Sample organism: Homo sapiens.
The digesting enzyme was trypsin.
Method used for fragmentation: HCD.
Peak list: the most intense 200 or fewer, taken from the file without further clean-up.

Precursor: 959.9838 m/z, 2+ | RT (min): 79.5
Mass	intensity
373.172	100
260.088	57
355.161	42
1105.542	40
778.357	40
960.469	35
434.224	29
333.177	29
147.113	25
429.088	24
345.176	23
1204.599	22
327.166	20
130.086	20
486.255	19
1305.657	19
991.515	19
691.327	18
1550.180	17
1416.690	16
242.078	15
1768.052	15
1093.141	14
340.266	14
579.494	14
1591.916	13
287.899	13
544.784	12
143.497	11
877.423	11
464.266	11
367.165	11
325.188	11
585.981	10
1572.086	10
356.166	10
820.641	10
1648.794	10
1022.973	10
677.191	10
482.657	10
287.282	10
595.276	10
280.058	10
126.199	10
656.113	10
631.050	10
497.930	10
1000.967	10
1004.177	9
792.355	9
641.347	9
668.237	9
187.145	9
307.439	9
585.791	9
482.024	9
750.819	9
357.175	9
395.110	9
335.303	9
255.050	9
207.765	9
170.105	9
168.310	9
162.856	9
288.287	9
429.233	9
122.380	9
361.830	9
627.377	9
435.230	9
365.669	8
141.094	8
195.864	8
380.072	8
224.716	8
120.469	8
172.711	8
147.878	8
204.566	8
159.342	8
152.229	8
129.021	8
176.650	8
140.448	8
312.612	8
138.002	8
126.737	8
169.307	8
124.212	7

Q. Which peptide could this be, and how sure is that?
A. [Carbamyl]-DTILQTVDLVSQETGEK (0.99)

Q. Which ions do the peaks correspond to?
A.
- b3, 373.17
- b2, 260.09
- b3-H2O, 355.16
- y10, 1105.54
- y7, 778.36
- y4, 434.22
- y3, 333.18
- y1, 147.11
- a3, 345.18
- y11, 1204.60
- y1-NH3, 130.09
- b4, 486.26
- y12, 1305.66
- y6, 691.33
- y13-NH3, 1416.69
- b2-H2O, 242.08
- y8, 877.42
- b3-H2O 13C, 356.17
- int(TVDL), 429.23
- y4 13C, 435.23

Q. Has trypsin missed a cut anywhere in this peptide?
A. Missed sites: 0.